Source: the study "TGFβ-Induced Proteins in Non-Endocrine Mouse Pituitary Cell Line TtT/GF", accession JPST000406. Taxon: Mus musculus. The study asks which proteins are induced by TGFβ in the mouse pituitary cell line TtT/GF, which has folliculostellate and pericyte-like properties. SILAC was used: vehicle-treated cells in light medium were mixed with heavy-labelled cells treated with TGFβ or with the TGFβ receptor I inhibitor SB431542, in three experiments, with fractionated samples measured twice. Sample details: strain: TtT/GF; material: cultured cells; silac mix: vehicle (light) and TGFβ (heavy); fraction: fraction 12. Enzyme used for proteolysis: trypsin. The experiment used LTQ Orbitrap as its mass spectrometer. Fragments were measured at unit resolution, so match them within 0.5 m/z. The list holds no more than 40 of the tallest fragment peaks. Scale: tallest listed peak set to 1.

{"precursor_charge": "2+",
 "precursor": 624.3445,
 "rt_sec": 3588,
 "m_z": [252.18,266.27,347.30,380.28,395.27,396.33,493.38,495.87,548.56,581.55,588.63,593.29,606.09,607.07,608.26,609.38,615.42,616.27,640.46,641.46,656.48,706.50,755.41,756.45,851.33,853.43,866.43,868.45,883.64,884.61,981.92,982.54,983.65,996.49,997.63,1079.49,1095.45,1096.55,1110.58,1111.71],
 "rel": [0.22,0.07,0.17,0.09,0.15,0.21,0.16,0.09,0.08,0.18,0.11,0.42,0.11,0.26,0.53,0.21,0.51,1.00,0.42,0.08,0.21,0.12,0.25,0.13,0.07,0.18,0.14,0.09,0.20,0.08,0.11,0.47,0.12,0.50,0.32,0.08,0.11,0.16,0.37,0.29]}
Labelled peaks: 266.27 -> y2 | 380.28 -> y3 | 640.46 -> y5 | 883.64 -> y7 | 996.49 -> y8 | 1110.58 -> y9 | 252.18 -> b2 | 608.26 -> b5 | 868.45 -> b7 | 982.54 -> b8 | 1095.45 -> b9 | 548.56 -> b9^2 | 866.43 -> y7-NH3 | 347.30 -> b3-H2O | 851.33 -> b7-NH3 | 493.38 -> y4 or b4 | 755.41 -> b6 or y6 | 615.42 -> precursor-H2O^2 | 616.27 -> precursor-NH3^2 | 609.38 -> b5 iso1 | 641.46 -> y5 iso1 | 884.61 -> y7 iso1 | 983.65 -> b8 iso1 | 997.63 -> y8 iso1 | 1111.71 -> y9 iso1
Top hit: HNLQDFINIK(+6), 99%
Calculated mass: 1246.6765 Da
Bond coverage: 7 of 9
From protein: Microtubule-associated protein 1B (Map1b, P14873)
Position in protein: 204-213
Measured neutral mass: 1246.674 Da
Stretches of unproven order: Q4-D5, F6-I7